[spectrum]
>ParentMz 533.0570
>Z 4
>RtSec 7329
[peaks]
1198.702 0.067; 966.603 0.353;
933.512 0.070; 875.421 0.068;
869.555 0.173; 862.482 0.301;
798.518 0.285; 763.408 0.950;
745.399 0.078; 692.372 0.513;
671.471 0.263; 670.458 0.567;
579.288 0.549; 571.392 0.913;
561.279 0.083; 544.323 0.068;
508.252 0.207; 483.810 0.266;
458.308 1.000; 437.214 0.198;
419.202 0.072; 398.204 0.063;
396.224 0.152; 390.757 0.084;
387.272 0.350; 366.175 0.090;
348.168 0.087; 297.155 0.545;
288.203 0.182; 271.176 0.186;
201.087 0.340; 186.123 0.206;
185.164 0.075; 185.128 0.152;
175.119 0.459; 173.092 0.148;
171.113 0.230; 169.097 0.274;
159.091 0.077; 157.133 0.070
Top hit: EVHAAALAVAETPAQVIAVLR, 0.99
PTMs: none
Formula: C95H161N27O28
Calculated monoisotopic mass: 2128.2004 Da
Error: -0.7 ppm
Explained intensity: 92%
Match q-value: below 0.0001
Protein match: YtoQ family protein (SPO3492, Q5LMS0)
Protein positions: 139-159
Protein's organism: Ruegeria pomeroyi
Order not fixed by the main ion series: E1-H3, E11-T12
Fragment ions: 175.119 = y1, 288.203 = y2, 387.272 = y3, 458.308 = y4, 571.392 = y5, 670.458 = y6, 798.518 = y7, 869.555 = y8, 966.603 = y9, 483.810 = y9++, 366.175 = b3, 437.214 = b4, 508.252 = b5, 579.288 = b6, 692.372 = b7, 763.408 = b8, 862.482 = b9, 933.512 = b10, 271.176 = y2-NH3, 348.168 = b3-H2O, 419.202 = b4-H2O, 561.279 = b6-H2O, 745.399 = b8-H2O, 157.133 = int. AL-CO, 169.097 = int. PA, 171.113 = int. AV, 173.092 = int. AE-CO, 185.128 = int. AL, 201.087 = int. AE, 297.155 = int. PAQ, 396.224 = int. PAQV, 398.204 = int. TPAQ

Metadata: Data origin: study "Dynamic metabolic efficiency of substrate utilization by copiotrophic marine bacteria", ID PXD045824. Organisms in this study: Alteromonas macleodii and Ruegeria pomeroyi DSS-3. Recorded for this sample: strain: DSS-3; material: cells; medium: acetate. Digest: trypsin. The mass spectrometer used for acquisition was Orbitrap Fusion.